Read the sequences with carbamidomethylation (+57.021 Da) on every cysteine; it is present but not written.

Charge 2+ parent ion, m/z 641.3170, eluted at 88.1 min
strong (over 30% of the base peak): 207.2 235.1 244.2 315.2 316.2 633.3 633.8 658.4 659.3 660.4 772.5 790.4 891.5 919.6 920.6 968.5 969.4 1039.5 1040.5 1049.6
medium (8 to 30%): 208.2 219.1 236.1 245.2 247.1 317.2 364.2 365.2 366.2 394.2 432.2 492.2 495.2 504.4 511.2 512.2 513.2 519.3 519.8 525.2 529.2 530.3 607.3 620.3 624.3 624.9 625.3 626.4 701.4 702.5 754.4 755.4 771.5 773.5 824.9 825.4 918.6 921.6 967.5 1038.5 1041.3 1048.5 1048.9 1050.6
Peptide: AYEFLEDVAPK (confidence 99%)
Calculated monoisotopic mass: 1280.6289 Da; Precursor error: -7.3 ppm; Matched intensity: 27%; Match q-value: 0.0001; Protein match: Uncharacterized protein (AB1Y20_016722, A0AB34IBW7); Location: 149-159; Taxon: Prymnesium parvum; Residues whose order the peaks leave open: A1-Y2, D7-V8, P10-K11
Ions assigned: 207.2 a2; 235.1 b2; 244.2 y2; 315.2 y3; 364.2 b3; 511.2 b4; 529.2 y5; 624.3 b5; 633.3 parent-NH3++; 658.4 y6; 754.4 y7-NH3; 771.5 y7; 918.6 y8; 967.5 b8; 1038.5 b9

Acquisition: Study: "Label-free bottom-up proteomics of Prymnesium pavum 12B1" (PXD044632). Species sampled: Prymnesium parvum. Experimental condition: strain: 12B1; material: lyophilized cell pellet; extract: tryptic peptides (urea/SDS lysate). Protease: trypsin. Fragment spectra were generated by CID and measured on Orbitrap Fusion. Fragment m/z values are accurate only to about 0.5.